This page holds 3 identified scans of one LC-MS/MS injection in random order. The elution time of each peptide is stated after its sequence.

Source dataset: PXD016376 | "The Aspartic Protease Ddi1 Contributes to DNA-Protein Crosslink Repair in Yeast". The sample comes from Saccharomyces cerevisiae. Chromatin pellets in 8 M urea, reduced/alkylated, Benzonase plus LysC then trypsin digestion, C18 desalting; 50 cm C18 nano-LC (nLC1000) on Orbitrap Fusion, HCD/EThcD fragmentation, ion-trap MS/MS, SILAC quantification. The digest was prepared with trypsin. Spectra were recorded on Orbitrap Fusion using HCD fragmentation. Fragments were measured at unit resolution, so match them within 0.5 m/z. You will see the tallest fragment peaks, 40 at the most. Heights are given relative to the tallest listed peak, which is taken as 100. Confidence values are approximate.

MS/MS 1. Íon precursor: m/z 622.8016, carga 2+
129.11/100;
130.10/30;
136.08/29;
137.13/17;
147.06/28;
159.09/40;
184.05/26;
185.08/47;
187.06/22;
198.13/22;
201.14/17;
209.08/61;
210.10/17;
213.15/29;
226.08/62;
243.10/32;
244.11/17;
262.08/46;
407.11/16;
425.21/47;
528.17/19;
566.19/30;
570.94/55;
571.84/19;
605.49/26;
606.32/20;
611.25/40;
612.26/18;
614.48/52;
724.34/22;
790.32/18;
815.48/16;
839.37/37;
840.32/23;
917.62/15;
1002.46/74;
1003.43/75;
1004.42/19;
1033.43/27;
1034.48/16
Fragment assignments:
- y(1)-18, 129.11
- imm Y, 136.08
- y(1), 147.06
- imm W, 159.09
- b(2)-17, 226.08
- b(2), 243.10
- y(2), 262.08
- y(3)-18, 407.11
- y(3), 425.21
- y(8)^2+, 566.19
- y(4), 611.25
- y(4) isotope, 612.26
- y(5), 724.34
- y(6), 839.37
- y(6) isotope, 840.32
- y(7), 1002.46
Interpretation: NKYDIWYDK (confidence 99%)
Retention time: 35.6 min

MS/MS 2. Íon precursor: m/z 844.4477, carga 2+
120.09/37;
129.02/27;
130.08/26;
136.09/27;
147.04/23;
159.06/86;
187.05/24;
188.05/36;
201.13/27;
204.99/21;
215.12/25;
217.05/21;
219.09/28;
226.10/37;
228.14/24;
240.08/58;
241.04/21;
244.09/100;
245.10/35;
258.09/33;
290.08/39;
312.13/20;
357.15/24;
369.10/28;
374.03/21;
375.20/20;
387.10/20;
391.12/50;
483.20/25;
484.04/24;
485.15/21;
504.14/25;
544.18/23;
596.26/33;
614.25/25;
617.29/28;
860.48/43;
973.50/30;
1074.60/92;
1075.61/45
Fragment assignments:
- imm F, 120.09
- y(1)-18, 129.02
- y(1), 147.04
- y(2)-18, 226.10
- b(2)-18, 240.08
- y(2), 244.09
- b(2), 258.09
- b(3)-18, 369.10
- b(3), 387.10
- y(3), 391.12
- b(4)-18, 483.20
- y(4), 504.14
- b(5)-18, 596.26
- b(5), 614.25
- y(5), 617.29
- y(7), 860.48
- y(8), 973.50
- y(9), 1074.60
- y(9) isotope, 1075.61
Interpretation: EQENITIQDLLFPK (confidence 99%)
Retention time: 70.0 min

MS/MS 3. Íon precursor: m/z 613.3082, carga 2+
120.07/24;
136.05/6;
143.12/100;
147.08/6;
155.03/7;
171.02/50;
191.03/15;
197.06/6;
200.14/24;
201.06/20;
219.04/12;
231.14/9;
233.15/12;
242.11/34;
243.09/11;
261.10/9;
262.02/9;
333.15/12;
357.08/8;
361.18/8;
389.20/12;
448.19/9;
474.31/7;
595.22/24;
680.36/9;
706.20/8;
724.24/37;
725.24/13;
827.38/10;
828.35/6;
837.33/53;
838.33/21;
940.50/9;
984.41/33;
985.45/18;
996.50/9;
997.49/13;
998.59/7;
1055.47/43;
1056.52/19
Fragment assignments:
- imm F, 120.07
- a(2), 143.12
- y(1), 147.08
- b(2), 171.02
- b(3), 242.11
- y(3), 333.15
- a(4), 361.18
- b(4), 389.20
- y(4), 448.19
- a(5), 474.31
- y(5), 595.22
- y(6)-18, 706.20
- y(6), 724.24
- y(6) isotope, 725.24
- y(7), 837.33
- y(7) isotope, 838.33
- y(8), 984.41
- y(8) isotope, 985.45
- y(9), 1055.47
- y(9) isotope, 1056.52
Interpretation: GIAFLEFDADK (confidence 99%)
Retention time: 60.5 min